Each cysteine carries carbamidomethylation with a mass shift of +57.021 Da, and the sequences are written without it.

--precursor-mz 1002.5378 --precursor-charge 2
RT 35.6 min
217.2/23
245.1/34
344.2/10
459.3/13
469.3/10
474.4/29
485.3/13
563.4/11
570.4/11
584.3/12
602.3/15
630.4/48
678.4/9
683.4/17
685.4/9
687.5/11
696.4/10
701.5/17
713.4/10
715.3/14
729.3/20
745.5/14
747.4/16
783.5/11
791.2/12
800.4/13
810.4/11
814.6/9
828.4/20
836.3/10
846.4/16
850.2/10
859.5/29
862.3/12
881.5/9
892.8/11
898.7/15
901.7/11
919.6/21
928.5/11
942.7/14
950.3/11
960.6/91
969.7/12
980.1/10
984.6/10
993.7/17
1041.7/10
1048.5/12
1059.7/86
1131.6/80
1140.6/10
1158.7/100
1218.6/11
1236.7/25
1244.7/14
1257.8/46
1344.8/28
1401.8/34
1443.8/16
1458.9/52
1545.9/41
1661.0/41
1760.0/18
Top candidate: MLVDSGGSVVVTNDGVTILK [firm, 99%]
Modified residues: none
Elemental formula: C86H150N22O30S
Precursor error: +0.1 ppm
Observed mass: 2003.061 Da
Order taken from the database: M1-L2, G15-V16, T17-K20
Peak assignments: {"217.2": "a(2)", "245.1": "b(2)", "344.2": "b(3)", "459.3": "b(4)", "474.4": "y(4)", "630.4": "y(6)", "701.5": "y(14)++", "729.3": "b(8)-H2O", "745.5": "y(7)", "747.4": "b(8)", "828.4": "b(9)-H2O", "846.4": "b(9)", "859.5": "y(8)", "960.6": "y(9)", "993.7": "prec-H2O++", "1041.7": "y(10)-H2O", "1059.7": "y(10)", "1158.7": "y(11)", "1257.8": "y(12)", "1344.8": "y(13)", "1401.8": "y(14)", "1458.9": "y(15)", "1545.9": "y(16)", "1661.0": "y(17)", "1760.0": "y(18)"}

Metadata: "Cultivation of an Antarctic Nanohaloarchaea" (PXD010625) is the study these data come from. Sample details: run type: fraction series; organism: Candidatus Nanohaloarchaeum antarcticus with Halorubrum lacusprofundi (enrichment co-culture); material: cells (whole cell protein extract); extract: SDS-PAGE gel slice, in-gel trypsin digest; fraction: gel slice 95-175 kDa. Protease: trypsin. The instrument was Orbitrap Fusion Lumos. Expect fragment mass errors of up to 0.5 m/z.